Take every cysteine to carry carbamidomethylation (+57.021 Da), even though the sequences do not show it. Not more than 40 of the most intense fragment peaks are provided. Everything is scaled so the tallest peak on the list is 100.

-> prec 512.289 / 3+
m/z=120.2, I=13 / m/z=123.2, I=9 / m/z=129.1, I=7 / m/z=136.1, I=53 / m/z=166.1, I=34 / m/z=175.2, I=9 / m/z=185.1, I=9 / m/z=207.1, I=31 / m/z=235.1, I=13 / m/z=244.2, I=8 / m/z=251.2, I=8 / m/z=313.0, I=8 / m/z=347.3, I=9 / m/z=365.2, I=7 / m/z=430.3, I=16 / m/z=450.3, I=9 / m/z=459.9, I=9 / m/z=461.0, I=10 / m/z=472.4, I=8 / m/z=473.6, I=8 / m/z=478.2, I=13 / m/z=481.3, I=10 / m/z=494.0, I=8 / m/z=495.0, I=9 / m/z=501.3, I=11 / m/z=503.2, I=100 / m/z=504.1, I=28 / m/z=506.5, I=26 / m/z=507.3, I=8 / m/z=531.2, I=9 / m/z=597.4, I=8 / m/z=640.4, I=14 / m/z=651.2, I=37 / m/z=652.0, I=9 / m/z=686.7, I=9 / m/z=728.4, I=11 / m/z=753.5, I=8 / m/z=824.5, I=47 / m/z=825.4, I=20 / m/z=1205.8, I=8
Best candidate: VIRDLMIFTDRR (99%)
Calculated mass: 1533.8450 Da
Matched intensity: 21%
Bond coverage: 5 of 11
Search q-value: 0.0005
Order taken from the database: V1-L5, I7-F8, T9-D10
Peak labels:
m/z=120.2, I=13 = imm(F) / m/z=123.2, I=9 = none / m/z=129.1, I=7 = none / m/z=136.1, I=53 = none / m/z=166.1, I=34 = y2++ / m/z=175.2, I=9 = y1 / m/z=185.1, I=9 = a2 or b3++ / m/z=207.1, I=31 = none / m/z=235.1, I=13 = none / m/z=244.2, I=8 = none / m/z=251.2, I=8 = none / m/z=313.0, I=8 = y2-H2O / m/z=347.3, I=9 = none / m/z=365.2, I=7 = b6++ / m/z=430.3, I=16 = none / m/z=450.3, I=9 = none / m/z=459.9, I=9 = none / m/z=461.0, I=10 = y7-H2O++ / m/z=472.4, I=8 = none / m/z=473.6, I=8 = none / m/z=478.2, I=13 = none / m/z=481.3, I=10 = none / m/z=494.0, I=8 = none / m/z=495.0, I=9 = b8++ / m/z=501.3, I=11 = none / m/z=503.2, I=100 = none / m/z=504.1, I=28 = none / m/z=506.5, I=26 = precursor-H2O+++ / m/z=507.3, I=8 = none / m/z=531.2, I=9 = none / m/z=597.4, I=8 = b5 / m/z=640.4, I=14 = none / m/z=651.2, I=37 = none / m/z=652.0, I=9 = none / m/z=686.7, I=9 = none / m/z=728.4, I=11 = b6 / m/z=753.5, I=8 = none / m/z=824.5, I=47 = none / m/z=825.4, I=20 = none / m/z=1205.8, I=8 = none

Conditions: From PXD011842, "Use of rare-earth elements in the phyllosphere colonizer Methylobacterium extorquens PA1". The sample originates from Methylorubrum extorquens PA1. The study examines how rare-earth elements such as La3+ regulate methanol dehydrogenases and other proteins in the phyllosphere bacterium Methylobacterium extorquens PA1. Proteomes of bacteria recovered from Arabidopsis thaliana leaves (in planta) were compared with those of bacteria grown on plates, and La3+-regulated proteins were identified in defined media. Sample details: strain: PA1; material: bacterial cells; setting: in planta (Arabidopsis thaliana phyllosphere). Peptides were generated by digestion with trypsin. Peptides were fragmented with HCD and the spectra were recorded on Orbitrap Fusion. Fragment m/z values are accurate only to about 0.5.